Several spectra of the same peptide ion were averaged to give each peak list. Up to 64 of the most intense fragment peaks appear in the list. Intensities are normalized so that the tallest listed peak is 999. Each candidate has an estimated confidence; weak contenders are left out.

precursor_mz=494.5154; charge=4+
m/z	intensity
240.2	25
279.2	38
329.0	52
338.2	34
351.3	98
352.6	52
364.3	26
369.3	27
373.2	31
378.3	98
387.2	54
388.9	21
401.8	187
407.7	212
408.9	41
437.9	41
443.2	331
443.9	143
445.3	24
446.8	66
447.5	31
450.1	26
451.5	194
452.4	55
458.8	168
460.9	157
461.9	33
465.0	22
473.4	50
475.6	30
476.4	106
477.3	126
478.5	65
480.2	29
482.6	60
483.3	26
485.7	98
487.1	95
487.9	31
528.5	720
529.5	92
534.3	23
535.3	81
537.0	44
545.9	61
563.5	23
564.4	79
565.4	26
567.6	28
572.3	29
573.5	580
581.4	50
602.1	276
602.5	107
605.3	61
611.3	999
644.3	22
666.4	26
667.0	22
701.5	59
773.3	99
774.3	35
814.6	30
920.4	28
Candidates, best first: {"GSLDRDEFAVALHLIYR": "secure, 99%"}
Mods: none
Calculated mass: 1974.0323 Da
Explained intensity: 64%
Cleavages seen: 12 of 16
Organism: Schizosaccharomyces pombe
Stretches of unproven order: G1-S2, R5-D6, A9-V10, Y16-R17
Identified fragments: 611.3 -> y15(3+), 528.5 -> y9(2+), 573.5 -> y14(3+), 443.2 -> y7(2+), 602.1 -> y10(2+), 451.5 -> y3, 401.8 -> y10(3+), 460.9 -> b8(2+), 773.3 -> b7, 351.3 -> y5(2+), 535.3 -> y13(3+), 564.4 -> y4, 545.9 -> b10(2+), 701.5 -> y5, 452.4 -> y3 iso1, 581.4 -> b11(2+), 774.3 -> b7 iso1, 338.2 -> y2, 373.2 -> b4, 814.6 -> y6, 920.4 -> b8, 565.4 -> y4 iso1, 240.2 -> b3-H2O, 644.3 -> b6

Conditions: The sample was obtained from Schizosaccharomyces pombe. Note that fragmentation was by CID. Fragment tolerance: 0.5 m/z.